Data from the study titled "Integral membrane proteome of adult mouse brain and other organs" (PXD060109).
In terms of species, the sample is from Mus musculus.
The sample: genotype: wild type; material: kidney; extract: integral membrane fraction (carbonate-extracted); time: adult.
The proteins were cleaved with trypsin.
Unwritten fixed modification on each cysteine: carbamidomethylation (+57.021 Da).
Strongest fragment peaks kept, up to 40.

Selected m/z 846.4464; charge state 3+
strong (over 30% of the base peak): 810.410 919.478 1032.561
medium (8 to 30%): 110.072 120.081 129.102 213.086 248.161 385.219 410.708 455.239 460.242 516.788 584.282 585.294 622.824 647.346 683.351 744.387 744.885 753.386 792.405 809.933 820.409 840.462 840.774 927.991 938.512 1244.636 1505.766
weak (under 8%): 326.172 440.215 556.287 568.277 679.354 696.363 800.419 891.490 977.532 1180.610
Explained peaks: 248.161 -> y2 +TK, 385.219 -> y3 +H, 585.294 -> y5 +AE, 810.410 -> y7 +PQ, 938.512 -> y8 +K, 1180.610 -> y10 +NQ, 647.346 -> y11++ +I, 1505.766 -> y13 +PD, 753.386 -> y13++, 809.933 -> y14++ +L, 927.991 -> y16++ +HV, 977.532 -> y17++ +V, 455.239 -> b4, 584.282 -> b5 +E, 683.351 -> b6 +V, 820.409 -> b7 +H, 410.708 -> b7++, 919.478 -> b8 +V, 460.242 -> b8++, 1032.561 -> b9 +L, 516.788 -> b9++, 1244.636 -> b11 +PD, 622.824 -> b11++, 800.419 -> b14++ +INQ, 129.102 -> y1-H2O, 568.277 -> y5-NH3, 792.405 -> y7-H2O, 744.387 -> y13-H2O++, 744.885 -> y13-NH3++, 556.287 -> a5, 840.774 -> parent-NH3+++, 213.086 -> PD internal, 326.172 -> LPD internal, 440.215 -> PDIN internal, 696.363 -> PDINQK internal, 110.072 -> immonium H, 120.081 -> immonium F
Top candidate: LGFHEVHVLPDINQKPQAEHTK (almost certain, 99%)
PTMs: none
Monoisotopic mass: 2536.3187 Da
Share of listed intensity explained: 96%
Observed mass: 2536.317 Da
Order taken from the database: L1-H4, P10-D11, N13-Q14, P16-Q17, A18-E19, T21-K22